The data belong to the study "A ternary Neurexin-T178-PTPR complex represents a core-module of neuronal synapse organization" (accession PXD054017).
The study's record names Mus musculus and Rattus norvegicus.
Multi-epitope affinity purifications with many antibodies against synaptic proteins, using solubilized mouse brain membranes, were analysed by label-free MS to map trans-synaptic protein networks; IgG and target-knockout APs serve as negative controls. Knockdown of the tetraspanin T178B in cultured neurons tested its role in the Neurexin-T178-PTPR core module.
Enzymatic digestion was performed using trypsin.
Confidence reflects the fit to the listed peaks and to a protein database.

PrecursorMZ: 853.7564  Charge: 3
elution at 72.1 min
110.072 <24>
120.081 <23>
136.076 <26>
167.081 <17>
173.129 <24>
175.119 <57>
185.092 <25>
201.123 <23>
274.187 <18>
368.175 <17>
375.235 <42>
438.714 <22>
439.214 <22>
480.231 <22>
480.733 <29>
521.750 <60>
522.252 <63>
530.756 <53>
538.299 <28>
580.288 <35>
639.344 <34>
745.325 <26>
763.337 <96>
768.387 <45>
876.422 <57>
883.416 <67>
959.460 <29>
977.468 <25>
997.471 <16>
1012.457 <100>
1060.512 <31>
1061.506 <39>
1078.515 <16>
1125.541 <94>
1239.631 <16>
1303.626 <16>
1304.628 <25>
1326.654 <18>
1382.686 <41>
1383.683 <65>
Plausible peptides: {"HNVD[Dehydrated]DSLLTTVGSLLEDETYTVR": "35%", "HNVDD[Dehydrated]SLLTTVGSLLEDETYTVR": "35%", "HNVDDS[Dehydrated]LLTTVGSLLEDETYTVR": "15%", "other": "15%"}
The doubt is over which residue is modified.
Precursor neutral mass: 2558.247 Da
What each peak is under the best match:
110.072 <24> immonium H
120.081 <23> unknown
136.076 <26> immonium Y
167.081 <17> unknown
173.129 <24> SL-CO internal
175.119 <57> y_1
185.092 <25> unknown
201.123 <23> SL internal
274.187 <18> y_2
368.175 <17> unknown
375.235 <42> y_3
438.714 <22> b_8 2+
439.214 <22> b_8 2+ iso1
480.231 <22> b_9-H2O 2+
480.733 <29> unknown
521.750 <60> unknown
522.252 <63> unknown
530.756 <53> b_10-H2O 2+
538.299 <28> y_4
580.288 <35> b_11-H2O 2+
639.344 <34> y_5
745.325 <26> b_7-H2O
763.337 <96> b_7
768.387 <45> y_6
876.422 <57> b_8
883.416 <67> y_7
959.460 <29> b_9-H2O
977.468 <25> b_9
997.471 <16> unknown
1012.457 <100> y_8
1060.512 <31> b_10-H2O
1061.506 <39> b_10-H2O iso1
1078.515 <16> b_10
1125.541 <94> y_9
1239.631 <16> unknown
1303.626 <16> b_13-H2O
1304.628 <25> b_13-H2O iso1
1326.654 <18> unknown
1382.686 <41> y_12
1383.683 <65> y_12 iso1